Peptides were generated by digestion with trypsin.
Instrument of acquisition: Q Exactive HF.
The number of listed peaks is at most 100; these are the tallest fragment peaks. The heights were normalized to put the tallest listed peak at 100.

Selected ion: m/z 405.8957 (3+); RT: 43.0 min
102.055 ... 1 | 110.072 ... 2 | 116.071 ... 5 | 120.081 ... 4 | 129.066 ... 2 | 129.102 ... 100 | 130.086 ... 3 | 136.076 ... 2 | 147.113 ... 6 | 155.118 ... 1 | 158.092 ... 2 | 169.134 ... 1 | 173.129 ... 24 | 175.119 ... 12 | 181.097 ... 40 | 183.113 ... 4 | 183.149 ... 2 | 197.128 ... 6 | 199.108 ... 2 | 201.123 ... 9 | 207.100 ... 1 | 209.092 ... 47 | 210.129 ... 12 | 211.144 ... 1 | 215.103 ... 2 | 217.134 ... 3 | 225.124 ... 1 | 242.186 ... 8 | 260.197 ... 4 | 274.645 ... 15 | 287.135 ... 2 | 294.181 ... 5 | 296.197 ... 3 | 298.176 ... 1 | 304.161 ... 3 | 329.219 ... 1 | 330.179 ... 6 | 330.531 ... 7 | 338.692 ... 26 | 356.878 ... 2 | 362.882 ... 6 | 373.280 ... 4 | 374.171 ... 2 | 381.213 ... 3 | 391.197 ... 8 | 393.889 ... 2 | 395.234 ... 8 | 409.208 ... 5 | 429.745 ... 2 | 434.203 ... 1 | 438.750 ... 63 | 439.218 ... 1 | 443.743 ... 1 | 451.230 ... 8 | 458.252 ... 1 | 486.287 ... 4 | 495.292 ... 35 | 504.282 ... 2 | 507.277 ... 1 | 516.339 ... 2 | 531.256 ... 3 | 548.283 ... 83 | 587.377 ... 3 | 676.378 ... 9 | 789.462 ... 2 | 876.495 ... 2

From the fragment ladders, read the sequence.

Neutral mass 1214.665 Da (precursor m/z 405.8957, 3+).

From a start of water plus a proton (19.018), the y ions read from the C-terminal end:
y1 175.119: +156.101 = R
y2 304.161: +129.042 = E
y3 451.230: +147.069 = F
y4 548.283: +97.053 = P
y5 676.378: +128.095 = K
y6 789.462: +113.084 = L/I
y7 876.495: +87.033 = S
MH+ minus the last y ion: 339.18 = a gap, not read here

Partial sequence: (339.18 Da)SLKPFER. I and L are not distinguished.

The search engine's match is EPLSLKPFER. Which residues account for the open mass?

339.18 = EPL (calculated 339.179)
The peptide's calculated mass is 1214.666 Da.

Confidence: 0.99
Labelled peaks: 102.055 (a1), 120.081 (Imm-F), 158.092 (y1-NH3), 173.129 (int LS-CO), 175.119 (y1), 183.113 (int LS-H2O), 183.149 (int PL-CO), 199.108 (a2), 201.123 (int LS), 209.092 (b2-H2O), 211.144 (int PL), 242.186 (int LK), 274.645 (y4 2+), 287.135 (y2-NH3), 298.176 (int PLS), 304.161 (y2), 329.219 (int SLK), 330.179 (y5-NH3 2+), 330.531 (y8 3+), 338.692 (y5 2+), 362.882 (y9 3+), 374.171 (int PFE), 395.234 (y6 2+), 409.208 (b4-H2O), 429.745 (y7-H2O 2+), 434.203 (y3-NH3), 438.750 (y7 2+), 451.230 (y3), 486.287 (y8-H2O 2+), 495.292 (y8 2+), 531.256 (y4-NH3), 548.283 (y4), 676.378 (y5), 789.462 (y6), 876.495 (y7)